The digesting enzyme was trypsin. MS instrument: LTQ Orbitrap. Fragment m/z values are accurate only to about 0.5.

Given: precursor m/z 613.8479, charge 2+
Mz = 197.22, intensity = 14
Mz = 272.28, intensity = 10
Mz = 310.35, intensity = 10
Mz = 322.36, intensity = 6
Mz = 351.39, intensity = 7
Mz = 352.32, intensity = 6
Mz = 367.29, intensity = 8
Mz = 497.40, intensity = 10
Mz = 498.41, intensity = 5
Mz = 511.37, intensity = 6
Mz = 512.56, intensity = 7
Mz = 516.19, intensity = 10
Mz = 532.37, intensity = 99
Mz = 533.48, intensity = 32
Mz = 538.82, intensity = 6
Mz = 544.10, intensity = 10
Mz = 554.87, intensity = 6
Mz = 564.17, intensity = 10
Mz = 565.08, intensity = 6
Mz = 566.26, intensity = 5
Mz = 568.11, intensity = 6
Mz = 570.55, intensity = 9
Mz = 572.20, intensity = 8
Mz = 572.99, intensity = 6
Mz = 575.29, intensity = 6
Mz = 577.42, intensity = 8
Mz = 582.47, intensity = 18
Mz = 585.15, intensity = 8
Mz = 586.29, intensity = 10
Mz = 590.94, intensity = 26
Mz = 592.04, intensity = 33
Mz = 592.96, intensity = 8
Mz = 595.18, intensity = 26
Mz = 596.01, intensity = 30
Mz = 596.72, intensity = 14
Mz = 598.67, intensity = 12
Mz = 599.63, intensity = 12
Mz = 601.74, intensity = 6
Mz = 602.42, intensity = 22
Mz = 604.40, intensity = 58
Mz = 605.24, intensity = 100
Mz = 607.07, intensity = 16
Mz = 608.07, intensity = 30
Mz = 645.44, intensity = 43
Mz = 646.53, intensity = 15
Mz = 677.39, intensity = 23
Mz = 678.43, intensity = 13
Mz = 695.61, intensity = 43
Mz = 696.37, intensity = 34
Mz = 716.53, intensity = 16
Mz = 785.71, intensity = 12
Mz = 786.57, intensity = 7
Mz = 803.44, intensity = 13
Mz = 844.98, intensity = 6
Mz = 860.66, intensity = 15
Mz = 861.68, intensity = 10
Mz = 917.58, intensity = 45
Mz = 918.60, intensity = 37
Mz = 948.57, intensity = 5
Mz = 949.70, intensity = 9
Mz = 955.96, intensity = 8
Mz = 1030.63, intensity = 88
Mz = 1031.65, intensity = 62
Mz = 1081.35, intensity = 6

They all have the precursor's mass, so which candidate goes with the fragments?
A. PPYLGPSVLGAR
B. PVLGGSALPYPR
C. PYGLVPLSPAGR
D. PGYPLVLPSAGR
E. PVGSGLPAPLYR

B, which is PVLGGSALPYPR. The counts of b and y ions that match are 2 for A, 17 for B, 1 for C, 1 for D and 7 for E.

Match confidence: 99%
Fragment assignments:
| m/z | ion |
|---|---|
| 272.28 | y2 |
| 532.37 | y4 |
| 645.44 | y5 |
| 716.53 | y6 |
| 803.44 | y7 |
| 860.66 | y8 |
| 917.58 | y9 |
| 1030.63 | y10 |
| 197.22 | b2 |
| 310.35 | b3 |
| 367.29 | b4 |
| 511.37 | b6 |
| 582.47 | b7 |
| 695.61 | b8 |
| 605.24 | precursor-H2O^2+ |
| 533.48 | y4 iso1 |
| 646.53 | y5 iso1 |
| 861.68 | y8 iso1 |
| 1031.65 | y10 iso1 |